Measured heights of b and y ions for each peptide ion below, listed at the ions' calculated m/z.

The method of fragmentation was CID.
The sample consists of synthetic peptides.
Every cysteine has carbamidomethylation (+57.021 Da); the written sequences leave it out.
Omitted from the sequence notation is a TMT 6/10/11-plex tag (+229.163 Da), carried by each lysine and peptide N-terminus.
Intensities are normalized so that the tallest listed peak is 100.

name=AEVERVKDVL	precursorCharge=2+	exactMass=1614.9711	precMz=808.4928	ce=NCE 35
mz	Relative intensity	Ion
430.250	2.0	b2
479.816	1.0	y6(2+)
593.871	2.0	y8(2+)
635.898	3.0	b7(2+)
658.361	5.0	b4
693.411	100.0	b8(2+)
703.455	1.0	y4
742.945	6.0	b9(2+)
958.625	3.0	y6
1186.736	1.0	y8
$$$$

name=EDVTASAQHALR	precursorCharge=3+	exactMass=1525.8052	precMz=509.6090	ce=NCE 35
mz	Relative intensity	Ion
175.119	20.0	y1
248.653	37.8	y4(2+)
288.203	6.7	y2
312.682	2.2	y5(2+)
348.201	20.0	y6(2+)
359.213	37.8	b1
391.717	31.1	y7(2+)
427.236	22.2	y8(2+)
474.240	37.8	b2
477.759	13.3	y9(2+)
496.299	100.0	y4
527.294	26.7	y10(2+)
573.308	33.3	b3
584.807	26.7	y11(2+)
620.312	35.5	b10(2+)
624.358	46.7	y5
674.356	51.1	b4
676.854	33.3	b11(2+)
695.395	26.7	y6
745.393	31.1	b5
782.427	20.0	y7
832.425	8.9	b6
853.464	6.7	y8
903.462	8.9	b7
1031.521	13.3	b8
$$$$

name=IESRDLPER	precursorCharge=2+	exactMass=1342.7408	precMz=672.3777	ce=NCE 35
mz	Relative intensity	Ion
304.162	2.0	y2
343.254	1.0	b1
393.217	1.0	y6(2+)
401.214	7.0	y3
415.732	1.0	b5(2+)
436.733	2.0	y7(2+)
472.297	17.0	b2
501.254	2.0	y8(2+)
514.298	100.0	y4
520.801	2.0	b7(2+)
559.329	4.0	b3
585.322	17.0	b8(2+)
629.325	20.0	y5
715.430	7.0	b4
830.457	91.0	b5
872.458	9.0	y7
943.541	7.0	b6
1169.636	30.0	b8
$$$$

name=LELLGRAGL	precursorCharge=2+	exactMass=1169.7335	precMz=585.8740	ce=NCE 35
mz	Relative intensity	Ion
189.123	6.2	y2
260.160	3.1	y3
343.254	28.1	b1
416.262	3.1	y4
456.297	100.0	b6(2+)
472.297	100.0	b2
473.283	31.2	y5
491.816	15.6	b7(2+)
520.327	28.1	b8(2+)
698.465	65.6	b4
699.451	78.1	y7
755.486	21.9	b5
828.494	78.1	y8
$$$$

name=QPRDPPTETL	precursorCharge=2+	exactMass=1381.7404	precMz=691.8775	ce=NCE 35
mz	Relative intensity	Ion
358.229	10.0	b1
511.285	2.0	b7(2+)
560.293	5.0	y5
575.806	23.0	b8(2+)
611.383	4.0	b3
626.330	13.0	b9(2+)
657.345	100.0	y6
726.410	90.0	b4
1025.526	17.0	y9
1150.605	2.0	b8
$$$$

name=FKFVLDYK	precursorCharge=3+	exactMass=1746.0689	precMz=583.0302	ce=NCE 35
mz	Relative intensity	Ion
367.752	8.0	b2(2+)
376.276	7.0	y1
377.239	4.0	b1
441.286	26.0	b3(2+)
490.820	33.0	b4(2+)
539.339	59.0	y2
547.362	25.0	b5(2+)
604.876	100.0	b6(2+)
654.366	18.0	y3
685.926	13.0	y7(2+)
767.450	23.0	y4
866.518	5.0	y5
980.633	2.0	b4
1013.587	3.0	y6
1093.717	1.0	b5
1208.744	3.0	b6
$$$$

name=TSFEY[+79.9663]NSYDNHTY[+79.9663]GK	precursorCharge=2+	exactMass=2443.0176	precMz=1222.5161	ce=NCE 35
mz	Relative intensity	Ion
376.276	10.0	y1
418.250	9.0	b2
433.297	18.0	y2
565.318	15.0	b3
676.327	15.0	y3
694.361	31.0	b4
697.303	8.0	y9(2+)
777.375	15.0	y4
834.332	9.0	b11(2+)
875.839	9.0	y11(2+)
914.433	28.0	y5
937.391	18.0	b5
940.361	6.0	y12(2+)
1013.895	11.0	y13(2+)
1028.476	100.0	y6
1034.882	12.0	b14(2+)
1051.433	33.0	b6
1138.466	29.0	b7
1143.503	96.0	y7
1301.529	13.0	b8
1306.567	6.0	y8
1393.599	14.0	y9
1416.556	60.0	b9
1530.599	10.0	b10
1667.658	16.0	b11
1750.671	4.0	y11
$$$$

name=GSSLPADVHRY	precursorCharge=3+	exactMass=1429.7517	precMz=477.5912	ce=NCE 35
mz	Relative intensity	Ion
169.595	1.0	y2(2+)
182.081	1.0	y1
238.124	3.0	y3(2+)
287.658	10.0	y4(2+)
338.182	7.0	y2
345.172	6.0	y5(2+)
429.217	100.0	y7(2+)
461.256	13.0	b3
547.296	4.0	b9(2+)
574.340	71.0	b4
625.346	3.0	b10(2+)
689.337	15.0	y5
742.430	2.0	b6
760.374	8.0	y6
857.457	15.0	b7
956.525	1.0	b8
$$$$